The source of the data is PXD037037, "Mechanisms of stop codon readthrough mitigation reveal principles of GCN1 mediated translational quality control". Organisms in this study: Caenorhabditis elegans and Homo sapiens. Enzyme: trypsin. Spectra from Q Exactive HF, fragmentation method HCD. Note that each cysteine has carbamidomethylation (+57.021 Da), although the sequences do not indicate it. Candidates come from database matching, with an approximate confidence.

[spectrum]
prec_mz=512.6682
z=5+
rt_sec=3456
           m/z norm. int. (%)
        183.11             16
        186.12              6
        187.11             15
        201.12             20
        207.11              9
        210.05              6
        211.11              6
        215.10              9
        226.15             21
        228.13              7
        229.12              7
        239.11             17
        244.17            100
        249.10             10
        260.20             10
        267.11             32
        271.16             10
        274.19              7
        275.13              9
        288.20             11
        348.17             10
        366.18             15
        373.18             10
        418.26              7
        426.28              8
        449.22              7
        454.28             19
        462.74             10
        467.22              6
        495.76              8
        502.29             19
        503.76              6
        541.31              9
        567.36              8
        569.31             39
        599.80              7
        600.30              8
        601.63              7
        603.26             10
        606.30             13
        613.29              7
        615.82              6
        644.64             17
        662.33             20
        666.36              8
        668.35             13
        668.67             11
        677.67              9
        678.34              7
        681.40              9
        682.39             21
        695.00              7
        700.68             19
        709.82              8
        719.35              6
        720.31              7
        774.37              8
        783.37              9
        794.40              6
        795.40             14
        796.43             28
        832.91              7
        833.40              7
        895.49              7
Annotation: 187.11 = a2; 215.10 = b2; 226.15 = y2-H2O; 244.17 = y2; 373.18 = int. DTR; 454.28 = int. TRPV; 462.74 = y8++; 467.22 = int. VETH; 541.31 = a5; 569.31 = b5; 599.80 = y10++; 600.30 = y10++ isotope; 677.67 = b17+++; 774.37 = y13-H2O++; 783.37 = y13++; 832.91 = y14++; 895.49 = b8
Sequence: VDTRPVINVETHHHHEEVSVPK
Probability correct: 90%
Next best: nothing close
Monoisotopic mass: 2558.2990 Da; Intensity explained: 36%; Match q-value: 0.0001; Residues the ladder does not order: V1-D2, T3-P5, V6-N8, E10-H12, H15-E17, V18-V20, P21-K22